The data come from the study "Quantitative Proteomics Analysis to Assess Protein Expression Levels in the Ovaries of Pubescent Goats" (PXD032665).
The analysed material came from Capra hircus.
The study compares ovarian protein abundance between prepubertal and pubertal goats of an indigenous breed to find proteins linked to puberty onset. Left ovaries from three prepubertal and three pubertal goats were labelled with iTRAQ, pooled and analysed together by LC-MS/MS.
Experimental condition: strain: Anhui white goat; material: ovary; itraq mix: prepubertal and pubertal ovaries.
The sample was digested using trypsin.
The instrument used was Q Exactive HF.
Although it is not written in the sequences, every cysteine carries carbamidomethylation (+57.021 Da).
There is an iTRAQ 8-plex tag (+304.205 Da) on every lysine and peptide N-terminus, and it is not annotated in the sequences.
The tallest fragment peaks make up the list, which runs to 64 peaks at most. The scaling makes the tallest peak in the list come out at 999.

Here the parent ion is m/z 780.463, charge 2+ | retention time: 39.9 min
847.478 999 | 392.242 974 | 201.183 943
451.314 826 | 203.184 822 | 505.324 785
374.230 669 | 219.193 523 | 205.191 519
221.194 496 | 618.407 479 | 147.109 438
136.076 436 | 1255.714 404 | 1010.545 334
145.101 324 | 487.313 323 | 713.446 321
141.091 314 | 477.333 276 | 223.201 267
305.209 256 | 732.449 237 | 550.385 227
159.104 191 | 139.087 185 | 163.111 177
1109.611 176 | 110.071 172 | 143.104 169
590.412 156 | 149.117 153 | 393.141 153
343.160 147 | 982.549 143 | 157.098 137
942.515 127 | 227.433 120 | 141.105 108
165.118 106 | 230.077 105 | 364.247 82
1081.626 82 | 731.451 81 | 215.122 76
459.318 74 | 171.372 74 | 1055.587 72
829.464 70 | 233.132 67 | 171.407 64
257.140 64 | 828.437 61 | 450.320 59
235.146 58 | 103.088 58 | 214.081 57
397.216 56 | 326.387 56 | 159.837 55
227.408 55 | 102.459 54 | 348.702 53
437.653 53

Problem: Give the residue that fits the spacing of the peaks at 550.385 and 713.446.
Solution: The gap equals 163.061 and corresponds to tyrosine (Y), which has a residue mass of 163.063.

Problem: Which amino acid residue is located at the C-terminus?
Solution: Lysine [K].

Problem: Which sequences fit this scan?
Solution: SLINDYVK (confidence 99%)

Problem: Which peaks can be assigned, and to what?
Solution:
m/z 451.314: y1 +K
m/z 550.385: y2 +V
m/z 713.446: y3 +Y
m/z 942.515: y5 +ND
m/z 1055.587: y6 +I
m/z 392.242: b1 +S
m/z 505.324: b2 +L
m/z 618.407: b3 +I
m/z 732.449: b4 +N
m/z 847.478: b5 +D
m/z 1010.545: b6 +Y
m/z 1109.611: b7 +V
m/z 487.313: b2-H2O
m/z 829.464: b5-H2O
m/z 364.247: a1
m/z 477.333: a2
m/z 590.412: a3
m/z 982.549: a6
m/z 230.077: int. ND
m/z 343.160: int. IND
m/z 136.076: immonium Y
m/z 305.209: cleaved tag

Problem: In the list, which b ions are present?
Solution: b1, b2, b3, b4, b5, b6 and b7.

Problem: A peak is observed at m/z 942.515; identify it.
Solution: It is y5 at m/z 942.515: the last 5 residues (NDYVK), charge 1+.